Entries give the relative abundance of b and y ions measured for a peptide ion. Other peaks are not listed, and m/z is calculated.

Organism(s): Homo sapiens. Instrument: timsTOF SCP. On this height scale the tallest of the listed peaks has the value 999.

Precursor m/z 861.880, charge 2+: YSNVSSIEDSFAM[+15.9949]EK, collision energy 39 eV
(251.10 673) (b2)
(276.16 613) (y2)
(365.15 999) (b3)
(464.21 400) (b4)
(494.23 533) (y4)
(551.25 433) (b5)
(638.28 500) (b6)
(728.33 546) (y6)
(843.36 366) (y7)
(972.40 500) (y8)
(995.43 646) (b9)
(1085.48 513) (y9)
(1259.55 140) (y11)

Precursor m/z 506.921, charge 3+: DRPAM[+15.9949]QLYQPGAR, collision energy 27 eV
(294.13 999) (b5^2+)
(358.16 843) (b6^2+)
(400.23 489) (y4)
(528.29 503) (y5)
(560.27 900) (b9^2+)
(587.26 460) (b5)
(691.35 758) (y6)
(715.32 588) (b6)
(828.40 425) (b7)
(991.47 78) (b8)

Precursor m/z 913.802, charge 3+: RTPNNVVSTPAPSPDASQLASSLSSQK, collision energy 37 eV
(362.20 155) (y3)
(434.74 741) (b8^2+)
(449.24 638) (y4)
(469.25 709) (b4)
(524.79 528) (y10^2+)
(533.79 670) (b10^2+)
(569.30 58) (b11^2+)
(617.83 902) (b12^2+)
(649.35 644) (y6)
(661.35 535) (b13^2+)
(682.36 367) (b6)
(709.86 774) (y14^2+)
(709.87 619) (b14^2+)
(736.38 451) (y7)
(781.43 438) (b7)
(801.90 651) (y16^2+)
(802.90 561) (b16^2+)
(807.42 64) (y8)
(846.42 554) (b17^2+)
(868.46 226) (b8)
(885.95 999) (y18^2+)
(910.45 187) (b18^2+)
(920.50 470) (y9)
(966.99 477) (b19^2+)
(969.51 541) (b9)
(1046.03 464) (b21^2+)
(1048.56 258) (y10)
(1135.60 432) (y11)
(1137.60 599) (b11)
(1146.08 651) (b23^2+)
(1321.69 297) (b13)

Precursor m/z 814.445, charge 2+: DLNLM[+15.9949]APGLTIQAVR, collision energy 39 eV
(343.16 452) (b3)
(456.25 999) (b4)
(473.28 632) (y4)
(603.28 470) (b5)
(674.32 751) (b6)
(857.52 862) (y8)
(941.48 359) (b9)
(954.57 640) (y9)
(1025.61 529) (y10)
(1172.65 555) (y11)
(1283.67 350) (b12)

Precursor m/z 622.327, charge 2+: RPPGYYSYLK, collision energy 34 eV
(260.20 999) (y2)
(408.24 642) (b4)
(423.26 803) (y3)
(510.29 633) (y4)
(571.30 508) (b5)
(734.36 428) (b6)
(821.39 80) (b7)
(984.46 196) (b8)
(1087.55 678) (y9)
(1097.54 972) (b9)

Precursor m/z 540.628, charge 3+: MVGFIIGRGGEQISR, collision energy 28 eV
(288.14 265) (b3)
(435.21 257) (b4)
(480.25 114) (y9^2+)
(536.80 229) (y10^2+)
(593.34 293) (y11^2+)
(666.87 162) (y12^2+)
(695.38 999) (y13^2+)
(744.92 71) (y14^2+)
(746.38 171) (y7)

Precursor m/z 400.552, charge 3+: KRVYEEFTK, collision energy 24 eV
(248.16 715) (y2)
(384.27 992) (b3)
(395.23 503) (y3)
(403.21 999) (b6^2+)
(524.27 809) (y4)
(653.31 518) (y5)
(676.38 139) (b5)
(805.42 445) (b6)

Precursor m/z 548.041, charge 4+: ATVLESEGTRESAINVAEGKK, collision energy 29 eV
(332.23 563) (y3)
(385.24 802) (b4)
(429.76 640) (y8^2+)
(461.27 725) (y4)
(532.31 506) (y5)
(631.38 647) (y6)
(666.33 732) (b13^2+)
(722.87 211) (b14^2+)
(730.40 830) (y14^2+)
(745.42 633) (y7)
(794.92 999) (y15^2+)
(829.42 141) (b16^2+)
(838.43 746) (y16^2+)
(888.43 478) (b9)
(902.96 760) (y17^2+)
(1145.62 471) (y11)
(1173.57 176) (b11)